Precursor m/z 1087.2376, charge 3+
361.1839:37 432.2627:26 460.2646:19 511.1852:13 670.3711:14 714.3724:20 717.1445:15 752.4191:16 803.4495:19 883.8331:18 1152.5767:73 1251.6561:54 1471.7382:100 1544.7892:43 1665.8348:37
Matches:
  FVNVPFVIADATTLTQAGYVGEDVESILYK, 60%
Precursor neutral mass: 3258.691 Da
Interpreted peaks: [(361.1839, "b3"), (432.2627, "a4"), (460.2646, "b4"), (752.4191, "y6"), (803.4495, "b7"), (1152.5767, "y10"), (1251.6561, "y11"), (1471.7382, "y13")]

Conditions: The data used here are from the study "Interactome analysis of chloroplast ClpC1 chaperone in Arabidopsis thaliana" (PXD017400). Sample species: Arabidopsis thaliana. Experimental condition: material: rosette leaf, StrepTactin affinity eluate. Digestion of the proteins employed trypsin. Instrument = Q Exactive.